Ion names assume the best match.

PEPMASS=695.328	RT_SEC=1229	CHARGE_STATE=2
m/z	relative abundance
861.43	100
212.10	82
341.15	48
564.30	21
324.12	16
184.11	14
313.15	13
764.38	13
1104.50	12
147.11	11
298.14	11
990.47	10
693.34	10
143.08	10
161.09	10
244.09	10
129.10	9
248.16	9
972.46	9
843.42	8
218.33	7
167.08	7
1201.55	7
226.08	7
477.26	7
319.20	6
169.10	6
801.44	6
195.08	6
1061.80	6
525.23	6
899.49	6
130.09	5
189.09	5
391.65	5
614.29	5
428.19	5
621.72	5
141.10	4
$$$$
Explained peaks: 129.10: y1-H2O, 130.09: y1-NH3, 141.10: int PA-CO, 147.11: y1, 161.09: a2, 169.10: int PA, 184.11: int PN-CO, 189.09: b2, 212.10: int PN, 226.08: int NE-H2O, 244.09: int NE, 248.16: y2, 298.14: int EPA, 313.15: int TPN, 319.20: y3, 341.15: int PNE, 477.26: y5, 564.30: y6, 693.34: y7, 764.38: y8, 843.42: y9-H2O, 861.43: y9, 972.46: y10-H2O, 990.47: y10
Rank 1: STPNEPAESGTATK (99%)
Modifications: none; Theoretical neutral mass: 1388.6420 Da; Bonds covered: 10 of 13; Measured neutral mass: 1388.641 Da; Order not fixed by the main ion series: S1-T2, P3-N4, G10-T11

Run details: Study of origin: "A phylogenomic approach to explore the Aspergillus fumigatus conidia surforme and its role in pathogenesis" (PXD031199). Experimental condition: material: conidial surface peptides (trypsin shaving); medium: potato dextrose agar. Proteins were digested with trypsin. The experiment used Q Exactive HF as its mass spectrometer.